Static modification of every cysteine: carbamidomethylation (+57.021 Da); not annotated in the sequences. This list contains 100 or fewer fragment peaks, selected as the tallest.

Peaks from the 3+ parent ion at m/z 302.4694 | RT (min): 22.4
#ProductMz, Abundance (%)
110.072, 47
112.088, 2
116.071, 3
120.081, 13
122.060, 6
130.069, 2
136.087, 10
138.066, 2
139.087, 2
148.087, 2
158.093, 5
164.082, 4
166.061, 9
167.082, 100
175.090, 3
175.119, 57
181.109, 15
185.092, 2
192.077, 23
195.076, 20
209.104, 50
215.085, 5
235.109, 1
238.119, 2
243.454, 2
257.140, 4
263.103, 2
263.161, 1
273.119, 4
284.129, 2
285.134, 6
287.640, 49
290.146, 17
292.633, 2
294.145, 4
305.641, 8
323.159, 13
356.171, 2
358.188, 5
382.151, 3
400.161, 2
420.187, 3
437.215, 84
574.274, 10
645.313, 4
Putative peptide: EMAHFDR (99%)
Modifications: none | Formula: C38H56N12O12S | Monoisotopic mass: 904.3861 Da | Mass error: +0.3 ppm | Matched intensity: 64% | Bond coverage: 5 of 6 | Protein: Catalase (CAT, P04040) | Precursor neutral mass: 904.386 Da
Matched peaks: 110.07: H immonium, 112.09: R-NH3 immonium, 120.08: F immonium, 158.09: y1-NH3, 175.12: y1, 181.11: int. AH-CO, 209.10: int. AH, 235.11: int. FD-CO, 257.14: int. HF-CO, 263.10: int. FD, 273.12: y2-NH3, 285.13: int. HF, 287.64: y4²⁺, 290.15: y2, 323.16: y5²⁺, 356.17: int. AHF, 400.16: int. HFD, 420.19: y3-NH3, 437.22: y3, 574.27: y4, 645.31: y5

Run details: Source organism: Homo sapiens. Fragmentation technique: HCD.